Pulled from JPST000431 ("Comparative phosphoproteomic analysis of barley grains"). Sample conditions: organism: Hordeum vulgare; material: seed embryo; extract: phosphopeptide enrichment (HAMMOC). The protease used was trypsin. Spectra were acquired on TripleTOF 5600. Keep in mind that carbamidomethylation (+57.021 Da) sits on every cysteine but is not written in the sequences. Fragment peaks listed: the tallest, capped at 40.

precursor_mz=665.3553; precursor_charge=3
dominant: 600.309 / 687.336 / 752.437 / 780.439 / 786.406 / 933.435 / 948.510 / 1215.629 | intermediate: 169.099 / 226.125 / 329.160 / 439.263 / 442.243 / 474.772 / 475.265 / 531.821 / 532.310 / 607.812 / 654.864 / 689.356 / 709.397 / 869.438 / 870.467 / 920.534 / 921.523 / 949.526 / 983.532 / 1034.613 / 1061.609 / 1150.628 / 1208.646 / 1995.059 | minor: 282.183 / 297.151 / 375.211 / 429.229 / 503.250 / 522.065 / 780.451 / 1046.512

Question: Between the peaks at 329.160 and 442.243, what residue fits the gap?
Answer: Gap: 113.083 | Match: leucine or isoleucine (L/I) | Residue mass: 113.084

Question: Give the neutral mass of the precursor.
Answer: 1993.044 Da, obtained as 3 × (m/z − 1.00728).

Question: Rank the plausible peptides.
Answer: GDRLPLGAPALM(+15.99)VSPQAER, probability 0.99

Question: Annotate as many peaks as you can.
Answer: 329.160: b3 | 442.243: b4 | 474.772: b10^2+ | 503.250: y4 | 600.309: y5 | 607.812: y11^2+ | 687.336: y6 | 689.356: b14-NH3^2+ | 709.397: b7 | 752.437: a8 | 780.439: b8 | 786.406: y7 | 920.534: a10 | 933.435: y8 | 948.510: b10 | 1046.512: y9 | 1061.609: b11 | 1208.646: b12

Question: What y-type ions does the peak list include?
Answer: y4, y5, y6, y7, y8, y9 and y11.